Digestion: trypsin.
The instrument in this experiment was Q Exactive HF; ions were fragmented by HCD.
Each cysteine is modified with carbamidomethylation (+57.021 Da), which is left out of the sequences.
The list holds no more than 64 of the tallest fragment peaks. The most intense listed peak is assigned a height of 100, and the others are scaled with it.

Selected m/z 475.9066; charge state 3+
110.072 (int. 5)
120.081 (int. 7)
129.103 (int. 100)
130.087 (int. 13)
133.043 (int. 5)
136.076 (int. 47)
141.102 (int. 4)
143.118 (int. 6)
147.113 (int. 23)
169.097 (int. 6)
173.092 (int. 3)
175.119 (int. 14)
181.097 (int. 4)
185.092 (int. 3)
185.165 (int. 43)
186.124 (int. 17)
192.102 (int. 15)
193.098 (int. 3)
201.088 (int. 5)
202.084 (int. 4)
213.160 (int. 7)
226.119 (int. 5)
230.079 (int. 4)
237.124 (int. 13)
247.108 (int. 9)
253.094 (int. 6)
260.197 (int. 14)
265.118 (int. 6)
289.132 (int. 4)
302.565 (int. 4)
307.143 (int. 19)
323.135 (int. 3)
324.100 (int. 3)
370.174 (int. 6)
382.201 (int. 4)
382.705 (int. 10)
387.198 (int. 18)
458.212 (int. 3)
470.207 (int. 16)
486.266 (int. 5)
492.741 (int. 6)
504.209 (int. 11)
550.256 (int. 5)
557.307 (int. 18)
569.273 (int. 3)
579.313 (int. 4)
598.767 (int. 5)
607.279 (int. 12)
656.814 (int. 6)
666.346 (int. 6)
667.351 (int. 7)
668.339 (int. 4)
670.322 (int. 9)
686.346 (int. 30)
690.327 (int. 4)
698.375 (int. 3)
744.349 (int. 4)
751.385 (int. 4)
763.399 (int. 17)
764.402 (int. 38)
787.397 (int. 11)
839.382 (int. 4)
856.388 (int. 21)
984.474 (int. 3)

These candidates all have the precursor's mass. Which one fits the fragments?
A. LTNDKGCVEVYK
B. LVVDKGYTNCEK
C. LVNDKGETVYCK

The answer is C. Ion types: b and y; matched: 2 for A, 4 for B and 12 for C.

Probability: 0.99
Fragment annotation:
ion	m/z
y(1)-H2O+	129.10
Y immonium	136.08
a(2)+	185.17
y(1)+	147.11
y(7)+	856.39
y(2)+	307.14
y(3)+	470.21
y(1)-NH3+	130.09
y(10)++	607.28
y(5)+	670.32
b(2)+	213.16
y(11)++	656.81
y(8)++	492.74
C(cam) immonium	133.04
y(10)-NH3++	598.77
y(9)++	550.26
y(2)-H2O+	289.13
y(4)+	569.27
y(8)+	984.47